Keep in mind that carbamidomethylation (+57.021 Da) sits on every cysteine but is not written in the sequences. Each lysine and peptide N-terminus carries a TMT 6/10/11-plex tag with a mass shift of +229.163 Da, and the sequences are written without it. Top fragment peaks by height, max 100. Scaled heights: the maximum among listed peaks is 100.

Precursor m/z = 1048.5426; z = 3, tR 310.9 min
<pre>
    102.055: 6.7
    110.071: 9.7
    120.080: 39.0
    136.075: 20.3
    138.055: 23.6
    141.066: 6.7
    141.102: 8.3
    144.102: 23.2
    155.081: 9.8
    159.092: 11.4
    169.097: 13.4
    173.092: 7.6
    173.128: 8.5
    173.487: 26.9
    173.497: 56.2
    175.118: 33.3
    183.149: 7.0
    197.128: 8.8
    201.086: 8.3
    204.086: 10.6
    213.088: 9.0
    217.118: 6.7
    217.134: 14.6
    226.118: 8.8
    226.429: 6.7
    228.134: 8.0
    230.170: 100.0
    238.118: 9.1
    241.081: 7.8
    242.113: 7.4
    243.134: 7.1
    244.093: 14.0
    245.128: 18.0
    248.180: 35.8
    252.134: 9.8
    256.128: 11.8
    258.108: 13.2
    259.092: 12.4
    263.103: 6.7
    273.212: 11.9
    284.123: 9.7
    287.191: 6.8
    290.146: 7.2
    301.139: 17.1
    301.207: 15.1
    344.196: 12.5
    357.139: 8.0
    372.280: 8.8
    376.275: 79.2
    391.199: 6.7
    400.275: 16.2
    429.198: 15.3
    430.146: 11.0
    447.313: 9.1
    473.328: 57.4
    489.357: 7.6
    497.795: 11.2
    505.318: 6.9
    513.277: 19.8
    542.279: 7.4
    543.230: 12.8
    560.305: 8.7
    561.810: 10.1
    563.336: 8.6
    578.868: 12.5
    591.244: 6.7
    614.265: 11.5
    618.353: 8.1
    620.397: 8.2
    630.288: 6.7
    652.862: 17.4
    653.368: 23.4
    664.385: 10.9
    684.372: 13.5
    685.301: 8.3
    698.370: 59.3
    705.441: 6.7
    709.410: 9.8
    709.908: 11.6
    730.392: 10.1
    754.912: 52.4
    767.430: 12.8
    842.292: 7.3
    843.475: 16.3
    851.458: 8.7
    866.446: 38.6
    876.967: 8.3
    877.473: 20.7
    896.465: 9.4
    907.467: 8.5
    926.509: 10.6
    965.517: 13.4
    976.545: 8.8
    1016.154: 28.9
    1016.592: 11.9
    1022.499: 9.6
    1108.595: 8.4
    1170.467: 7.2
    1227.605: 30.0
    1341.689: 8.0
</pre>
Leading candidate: GIYTSDVFDIFPGTYQTLEM(+15.99)FPK
How sure: 0.99
Error: +2.6 ppm
Matched intensity: 31%
Neutral mass: 3142.606 Da
Residues the ladder does not order: S5-D6, F8-D9, I10-L18
Peak assignments: 102.055 (immonium E), 120.080 (immonium F), 136.075 (immonium Y), 230.170 (tag ion), 238.118 (internal PGT-H2O), 256.128 (internal PGT), 287.191 (b(1)), 372.280 (a(2)), 376.275 (y(1)), 400.275 (b(2)), 473.328 (y(2)), 563.336 (b(3)), 620.397 (y(3)), 664.385 (b(4)), 767.430 (y(4)), 866.446 (b(6)), 896.465 (y(5)), 965.517 (b(7)), 1227.605 (b(9))

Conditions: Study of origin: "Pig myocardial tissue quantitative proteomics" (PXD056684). Source species: Sus scrofa domesticus. The sample: strain: Large White; material: myocardial tissue. Proteins were cut into peptides with trypsin. Spectra were acquired by HCD fragmentation; the instrument was Orbitrap Fusion.